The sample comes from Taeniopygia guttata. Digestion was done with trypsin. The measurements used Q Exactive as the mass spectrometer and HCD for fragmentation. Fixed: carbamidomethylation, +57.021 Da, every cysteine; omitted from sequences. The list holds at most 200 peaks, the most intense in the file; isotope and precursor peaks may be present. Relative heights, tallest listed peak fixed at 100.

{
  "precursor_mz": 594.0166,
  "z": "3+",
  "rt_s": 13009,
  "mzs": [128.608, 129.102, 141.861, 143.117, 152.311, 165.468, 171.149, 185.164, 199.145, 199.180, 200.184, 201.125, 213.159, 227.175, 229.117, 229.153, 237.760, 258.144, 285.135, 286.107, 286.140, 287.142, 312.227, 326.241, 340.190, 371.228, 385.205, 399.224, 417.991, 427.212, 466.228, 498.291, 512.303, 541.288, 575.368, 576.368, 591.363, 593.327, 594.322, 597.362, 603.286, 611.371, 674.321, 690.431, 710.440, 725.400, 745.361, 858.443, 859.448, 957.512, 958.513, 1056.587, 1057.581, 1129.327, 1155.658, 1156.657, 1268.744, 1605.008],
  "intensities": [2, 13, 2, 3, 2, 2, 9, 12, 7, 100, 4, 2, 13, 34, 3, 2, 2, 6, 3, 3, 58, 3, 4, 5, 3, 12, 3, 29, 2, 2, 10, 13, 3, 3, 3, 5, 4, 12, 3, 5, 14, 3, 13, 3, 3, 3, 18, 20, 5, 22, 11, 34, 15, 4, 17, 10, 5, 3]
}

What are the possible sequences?
1. LLGDILVVVLAAHFGKD - very high

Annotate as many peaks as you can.
int VV-CO = 171.15 | int LV-CO = 185.16 | int VV = 199.15 | a2 = 199.18 | a2 iso1 = 200.18 | int DI-CO = 201.13 | int LV = 213.16 | b2 = 227.18 | int DI = 229.12 | int HF = 285.14 | int LGD = 286.14 | int LGD iso1 = 287.14 | int LVV = 312.23 | int ILV = 326.24 | a4 = 371.23 | b4 = 399.22 | y4 = 466.23 | b5 = 512.30 | y5 = 603.29 | y6 = 674.32 | y7 = 745.36 | y8 = 858.44 | y8 iso1 = 859.45 | y9 = 957.51 | y9 iso1 = 958.51 | y10 = 1056.59 | y10 iso1 = 1057.58 | y11 = 1155.66 | y11 iso1 = 1156.66 | y12 = 1268.74

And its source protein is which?
Hemoglobin subunit beta (B5G112), residues 106 to 122; number of other genes with the same peptide: 1.

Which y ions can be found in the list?
y4, y5, y6, y7, y8, y9, y10, y11 and y12.